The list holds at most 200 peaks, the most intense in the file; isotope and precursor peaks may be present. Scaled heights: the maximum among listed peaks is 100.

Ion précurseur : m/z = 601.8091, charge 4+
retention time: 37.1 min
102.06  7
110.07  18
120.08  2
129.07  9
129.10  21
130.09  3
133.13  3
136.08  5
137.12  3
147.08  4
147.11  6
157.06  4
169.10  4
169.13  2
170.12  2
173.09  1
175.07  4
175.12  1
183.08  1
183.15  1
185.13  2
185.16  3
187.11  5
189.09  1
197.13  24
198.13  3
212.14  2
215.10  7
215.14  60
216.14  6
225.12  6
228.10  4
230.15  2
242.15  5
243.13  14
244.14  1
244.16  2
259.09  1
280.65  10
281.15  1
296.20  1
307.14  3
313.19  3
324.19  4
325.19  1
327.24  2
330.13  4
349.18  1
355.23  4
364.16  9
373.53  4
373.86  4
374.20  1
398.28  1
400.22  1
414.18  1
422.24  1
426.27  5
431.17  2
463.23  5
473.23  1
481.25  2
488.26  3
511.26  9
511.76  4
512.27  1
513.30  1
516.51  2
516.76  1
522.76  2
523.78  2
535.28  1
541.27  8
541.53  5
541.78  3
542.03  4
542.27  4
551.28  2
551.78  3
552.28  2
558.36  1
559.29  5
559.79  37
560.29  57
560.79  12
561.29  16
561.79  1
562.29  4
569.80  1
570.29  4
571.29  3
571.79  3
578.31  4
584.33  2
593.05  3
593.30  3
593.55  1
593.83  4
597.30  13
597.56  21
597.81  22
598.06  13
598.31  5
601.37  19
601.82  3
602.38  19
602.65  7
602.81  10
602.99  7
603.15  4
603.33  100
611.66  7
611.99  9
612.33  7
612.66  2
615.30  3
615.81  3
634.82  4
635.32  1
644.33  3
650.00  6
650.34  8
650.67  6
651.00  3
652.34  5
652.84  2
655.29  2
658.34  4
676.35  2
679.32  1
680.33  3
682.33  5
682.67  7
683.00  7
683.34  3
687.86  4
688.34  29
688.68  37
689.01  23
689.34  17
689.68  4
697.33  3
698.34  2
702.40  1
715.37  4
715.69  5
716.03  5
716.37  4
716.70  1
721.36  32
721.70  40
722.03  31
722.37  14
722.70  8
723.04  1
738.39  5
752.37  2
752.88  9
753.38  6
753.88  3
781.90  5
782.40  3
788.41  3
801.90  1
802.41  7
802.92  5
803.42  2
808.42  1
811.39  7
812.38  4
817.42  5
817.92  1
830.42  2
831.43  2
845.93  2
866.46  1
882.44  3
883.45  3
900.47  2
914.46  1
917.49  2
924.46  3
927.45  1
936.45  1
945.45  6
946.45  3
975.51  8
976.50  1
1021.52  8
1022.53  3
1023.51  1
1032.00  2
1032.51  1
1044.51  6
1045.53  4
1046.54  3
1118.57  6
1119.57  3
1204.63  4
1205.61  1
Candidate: EIVDDTKVKEEPPINHPVGC(cam)K
Assignment confidence: 0.99
Next best: none in contention
Modified residues: carbamidomethylation on C20
Theoretical neutral mass: 2403.2104 Da
Cleavages seen: 16 of 20
Protein's organism: Homo sapiens
Residues whose order the peaks leave open: E1-I2, K9-E11, P13-I14
Assigned peaks: 215.14: a2+ | 560.29: y5+ | 721.70: y19+++ iso1 | 559.79: y10++ | 688.68: y18+++ iso1 | 721.36: y19+++ | 722.03: y19+++ iso2 | 688.34: y18+++ | 197.13: internal PV | 689.01: y18+++ iso2 | 597.81: p-NH3++++ iso1 | 129.10: y1-H2O+ | 597.56: p-NH3++++ | 110.07: imm H | 689.34: y18+++ iso3 | 561.29: y5+ iso1 | 243.13: b2+ | 722.37: y19+++ iso3 | 597.30: p-H2O++++ | 598.06: p-NH3++++ iso2 | 280.65: y5++ | 511.26: y9++ | 611.99: y16+++ iso1 | 752.88: y13++ | 364.16: y3+ | 650.34: y17+++ iso1 | 1021.52: y9+ | 541.27: y19++++ | 611.66: y16+++ | 102.06: a1+ | 612.33: y16+++ iso2 | 811.39: y7+ | 802.41: y14++ | 215.10: internal VD | 216.14: a2+ iso1 | 1118.57: y10+ | 650.00: y17+++ | 147.11: y1+ | 753.38: y13++ iso1 | 650.67: y17+++ iso2 | 225.12: b2-H2O+ | 802.92: y14++ iso1 | 598.31: p-NH3++++ iso3 | 541.53: y19++++ iso1 | 187.11: internal VD-CO | 463.23: y4+ | 330.13: internal VDD | 373.53: y10+++ | 511.76: y9++ iso1 | 324.19: b3-H2O+ | 373.86: y10+++ iso1 | 562.29: y5+ iso2 | 634.82: b11-H2O++ | 812.38: y7+ iso1 | 542.03: y19++++ iso3 | 1022.53: y9+ iso1 | 651.00: y17+++ iso3 | 615.30: y11-H2O++ | 541.78: y19++++ iso2 | 130.09: y1-NH3+ | 615.81: y11-H2O++ iso1 | 753.88: y13++ iso2 | 307.14: y2+ | 788.41: b14-H2O++ | 551.78: y10-NH3++ iso1 | 198.13: internal PV iso1 | 612.66: y16+++ iso3 | 845.93: b15-NH3++ | 230.15: internal TK | 803.42: y14++ iso2 | 169.13: internal PV-CO | 212.14: internal TK-H2O | 1032.00: y18++ | 516.51: y18++++ | 655.29: b6-H2O+ | 431.17: internal VDDT | 552.28: y10-NH3++ iso2 | 551.28: y10-NH3++ | 900.47: b8+ | 281.15: y5++ iso1 | 422.24: internal PPIN | 535.28: y14+++ | 349.18: y6++ | 414.18: internal PVGC(cam) | 635.32: b11-H2O++ iso1 | 512.27: y9++ iso2 | 325.19: b3-H2O+ iso1 | 1032.51: y18++ iso1 | 866.46: y15++ | 374.20: y10+++ iso2 | 516.76: y18++++ iso1 | 259.09: internal EE | 244.14: b2+ iso1

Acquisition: The specimen is from Homo sapiens. Recorded for this sample: extract: whole proteome; method: triplex SILAC (light/medium/heavy), basic reversed-phase fractionation, Q Exactive; silac mix: light lenalidomide 1 uM, medium lenalidomide 10 uM, heavy DMSO; fraction: 14. Protease: trypsin. Peptides were fragmented with HCD.